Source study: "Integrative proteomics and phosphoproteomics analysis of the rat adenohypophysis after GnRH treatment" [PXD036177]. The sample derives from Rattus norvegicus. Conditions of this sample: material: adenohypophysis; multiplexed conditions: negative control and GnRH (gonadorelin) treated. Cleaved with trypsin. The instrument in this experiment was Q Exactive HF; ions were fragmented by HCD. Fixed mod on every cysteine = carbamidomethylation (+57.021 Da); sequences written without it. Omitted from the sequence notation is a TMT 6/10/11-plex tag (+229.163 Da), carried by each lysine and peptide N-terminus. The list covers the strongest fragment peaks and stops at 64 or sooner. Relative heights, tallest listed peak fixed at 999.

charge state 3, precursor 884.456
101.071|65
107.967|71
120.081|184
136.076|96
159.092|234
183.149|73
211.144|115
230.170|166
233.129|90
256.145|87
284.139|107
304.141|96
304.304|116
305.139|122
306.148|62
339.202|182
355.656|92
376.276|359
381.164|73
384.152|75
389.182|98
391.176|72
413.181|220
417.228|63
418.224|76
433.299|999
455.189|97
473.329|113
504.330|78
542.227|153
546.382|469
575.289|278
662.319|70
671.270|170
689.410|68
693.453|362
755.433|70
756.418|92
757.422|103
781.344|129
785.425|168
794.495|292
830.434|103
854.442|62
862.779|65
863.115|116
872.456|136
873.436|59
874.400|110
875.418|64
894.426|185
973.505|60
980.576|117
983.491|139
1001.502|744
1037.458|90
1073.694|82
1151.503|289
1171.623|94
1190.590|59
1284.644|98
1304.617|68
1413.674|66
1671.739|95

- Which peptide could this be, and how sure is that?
  1. ETDPLSEPWEEEWTFLGK (0.90)

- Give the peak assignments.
  m/z 120.081: immonium F
m/z 159.092: immonium W
m/z 183.149: internal PL-CO
m/z 211.144: internal PL
m/z 230.170: cleaved tag
m/z 256.145: internal PW-CO
m/z 284.139: internal PW
m/z 376.276: y1+
m/z 413.181: internal EPW
m/z 433.299: y2+
m/z 542.227: internal EPWE
m/z 546.382: y3+
m/z 575.289: b3+
m/z 671.270: internal PWEEE
m/z 693.453: y4+
m/z 785.425: b5+
m/z 794.495: y5+
m/z 854.442: b6-H2O+
m/z 872.456: b6+
m/z 973.505: a7+
m/z 980.576: y6+
m/z 983.491: b7-H2O+
m/z 1001.502: b7+
m/z 1284.644: b9+
m/z 1413.674: b10+

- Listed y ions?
  y1, y2, y3, y4, y5 and y6.